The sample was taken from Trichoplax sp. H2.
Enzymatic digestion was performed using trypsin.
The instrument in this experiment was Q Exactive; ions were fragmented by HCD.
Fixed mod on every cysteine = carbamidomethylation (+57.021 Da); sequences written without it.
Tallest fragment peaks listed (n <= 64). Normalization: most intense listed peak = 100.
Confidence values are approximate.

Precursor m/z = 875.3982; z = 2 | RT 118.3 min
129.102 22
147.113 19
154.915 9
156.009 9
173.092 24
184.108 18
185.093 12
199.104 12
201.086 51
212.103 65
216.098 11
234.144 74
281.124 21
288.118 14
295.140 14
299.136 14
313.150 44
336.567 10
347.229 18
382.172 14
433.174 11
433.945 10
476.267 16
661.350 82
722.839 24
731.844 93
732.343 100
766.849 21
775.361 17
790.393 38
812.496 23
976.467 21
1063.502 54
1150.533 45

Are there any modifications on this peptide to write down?
No, none.

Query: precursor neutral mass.
1748.782 Da. Working: subtract the proton mass 1.00728 from the m/z, then multiply by 2.

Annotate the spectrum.
y1 +K at 147.113, y2 +S at 234.144, y3 +L at 347.229, y4 +E at 476.267, y6 +GQ at 661.350, y7 +E at 790.393, y8 +W at 976.467, y9 +S at 1063.502, y10 +S at 1150.533, y13^2 +PNT at 731.844, y14^2 +S at 775.361, b2 +AE at 201.086, b3 +S at 288.118, y1-H2O at 129.102, y13-H2O^2 at 722.839, y14-NH3^2 at 766.849, a2 at 173.092, internal PN-CO at 184.108, internal SP at 185.093, internal PN at 212.103, internal NT at 216.098, internal SPN-H2O at 281.124, internal PNT-H2O at 295.140, internal SPN at 299.136, internal PNT at 313.150, y13^2 isotope at 732.343

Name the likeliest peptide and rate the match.
- AESPNTSSWEGQELSK - high, 99%

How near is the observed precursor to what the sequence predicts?
Computed m/z 875.3999, giving -2.0 ppm error.

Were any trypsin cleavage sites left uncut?
None.

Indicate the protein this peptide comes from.
Electron transfer flavoprotein subunit alpha (TRIADDRAFT_63743, B3RRS3, Trichoplax adhaerens), residues 198 to 213.

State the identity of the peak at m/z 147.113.
The ion observed at m/z 147.113 is y1. It represents the last residue (K), charge 1+.